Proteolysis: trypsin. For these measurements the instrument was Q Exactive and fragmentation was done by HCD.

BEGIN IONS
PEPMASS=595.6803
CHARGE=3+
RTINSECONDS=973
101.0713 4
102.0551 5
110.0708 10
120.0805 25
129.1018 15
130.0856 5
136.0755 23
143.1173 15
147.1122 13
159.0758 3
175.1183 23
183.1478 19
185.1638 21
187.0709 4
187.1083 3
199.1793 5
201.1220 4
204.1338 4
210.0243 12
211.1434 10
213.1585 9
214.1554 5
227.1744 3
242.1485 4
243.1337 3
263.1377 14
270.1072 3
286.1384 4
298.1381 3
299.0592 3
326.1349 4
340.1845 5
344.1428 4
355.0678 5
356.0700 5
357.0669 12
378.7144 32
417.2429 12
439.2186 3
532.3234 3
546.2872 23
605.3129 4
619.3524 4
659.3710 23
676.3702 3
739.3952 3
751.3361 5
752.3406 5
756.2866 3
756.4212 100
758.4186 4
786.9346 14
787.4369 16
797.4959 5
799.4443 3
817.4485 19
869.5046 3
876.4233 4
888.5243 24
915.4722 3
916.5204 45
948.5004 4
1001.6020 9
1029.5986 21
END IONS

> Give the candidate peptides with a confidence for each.
LVYRPTSVLPLELER (0.99)

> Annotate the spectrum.
ion	m/z
y6	756.4212
b8	916.5204
y6^2	378.7144
a8	888.5243
y1	175.1183
y5	659.3710
y4	546.2872
imm Y	136.0755
a2	185.1638
b9	1029.5986
b7	817.4485
LP-CO internal	183.1478
y13^2 M+1	787.4369
y13^2	786.9346
VY internal	263.1377
y3	417.2429
LP internal	211.1434
b2	213.1585
PLE internal	340.1845
imm E	102.0551
PTS internal	286.1384
SV internal	187.1083
b4	532.3234
LE internal	243.1337
b7-H2O	799.4443
y6-NH3	739.3952
y7	869.5046

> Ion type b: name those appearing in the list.
b2, b4, b7, b8 and b9.

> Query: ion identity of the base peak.
The identity of the m/z 756.4212 peak is y6: the last 6 residues (PLELER), charge 1+.

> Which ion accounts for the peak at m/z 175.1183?
The peak at m/z 175.1183 comes from y1, that is, the last residue (R), charge 1+.

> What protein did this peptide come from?
FERM domain-containing protein B (frmB, Q55E74, Dictyostelium discoideum), residues 242 to 256.